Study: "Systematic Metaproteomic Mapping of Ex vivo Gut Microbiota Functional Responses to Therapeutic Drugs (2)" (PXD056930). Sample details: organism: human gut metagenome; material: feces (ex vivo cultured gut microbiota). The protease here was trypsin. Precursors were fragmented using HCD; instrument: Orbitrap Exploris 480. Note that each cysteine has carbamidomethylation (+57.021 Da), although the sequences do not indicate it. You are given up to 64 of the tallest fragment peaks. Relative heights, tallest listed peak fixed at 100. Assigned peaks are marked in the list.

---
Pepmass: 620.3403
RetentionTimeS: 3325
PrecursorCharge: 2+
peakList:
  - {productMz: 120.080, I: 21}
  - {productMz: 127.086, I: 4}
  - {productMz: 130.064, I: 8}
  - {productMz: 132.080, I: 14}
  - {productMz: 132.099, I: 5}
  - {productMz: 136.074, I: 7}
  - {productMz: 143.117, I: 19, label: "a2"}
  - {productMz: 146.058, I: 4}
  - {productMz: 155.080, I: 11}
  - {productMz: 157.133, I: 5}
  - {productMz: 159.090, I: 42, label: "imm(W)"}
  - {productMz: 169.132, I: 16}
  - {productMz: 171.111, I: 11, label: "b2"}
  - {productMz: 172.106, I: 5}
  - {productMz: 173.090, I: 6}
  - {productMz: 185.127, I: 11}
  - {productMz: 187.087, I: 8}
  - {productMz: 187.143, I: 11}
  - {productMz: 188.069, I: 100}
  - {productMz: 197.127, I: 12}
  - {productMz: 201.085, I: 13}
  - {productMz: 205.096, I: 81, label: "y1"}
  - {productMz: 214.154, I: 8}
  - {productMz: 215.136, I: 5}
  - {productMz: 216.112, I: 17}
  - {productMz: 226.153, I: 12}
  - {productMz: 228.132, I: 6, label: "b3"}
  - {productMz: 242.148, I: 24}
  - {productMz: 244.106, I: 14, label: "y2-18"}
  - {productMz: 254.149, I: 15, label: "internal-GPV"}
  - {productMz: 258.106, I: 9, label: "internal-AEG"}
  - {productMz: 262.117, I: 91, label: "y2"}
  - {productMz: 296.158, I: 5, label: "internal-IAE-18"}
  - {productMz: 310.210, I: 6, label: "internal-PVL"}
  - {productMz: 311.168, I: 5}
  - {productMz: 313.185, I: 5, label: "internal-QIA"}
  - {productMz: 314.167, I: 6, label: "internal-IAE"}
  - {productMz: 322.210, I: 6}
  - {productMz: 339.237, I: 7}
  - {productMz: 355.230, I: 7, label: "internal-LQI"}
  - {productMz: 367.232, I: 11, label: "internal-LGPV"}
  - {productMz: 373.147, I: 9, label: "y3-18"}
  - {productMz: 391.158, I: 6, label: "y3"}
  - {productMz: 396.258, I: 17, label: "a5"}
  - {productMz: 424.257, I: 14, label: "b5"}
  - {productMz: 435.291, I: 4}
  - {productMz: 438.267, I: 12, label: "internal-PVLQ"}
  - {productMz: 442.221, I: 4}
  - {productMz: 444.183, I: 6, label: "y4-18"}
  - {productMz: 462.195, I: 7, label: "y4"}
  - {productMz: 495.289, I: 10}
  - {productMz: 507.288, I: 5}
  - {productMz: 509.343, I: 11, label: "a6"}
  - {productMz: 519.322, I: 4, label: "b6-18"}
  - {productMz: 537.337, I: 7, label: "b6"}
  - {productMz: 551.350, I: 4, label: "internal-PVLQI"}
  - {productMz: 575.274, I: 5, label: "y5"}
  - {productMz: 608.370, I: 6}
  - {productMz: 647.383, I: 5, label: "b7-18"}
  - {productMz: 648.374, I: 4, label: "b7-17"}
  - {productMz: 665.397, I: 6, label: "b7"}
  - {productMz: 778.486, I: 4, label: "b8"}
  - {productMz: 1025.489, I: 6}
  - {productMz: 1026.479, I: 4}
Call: GLGPVLQIAEGW - likely; GLGPVLQLAEGW - unlikely
Leucine and isoleucine cannot be told apart here.
Measured neutral mass: 1238.666 Da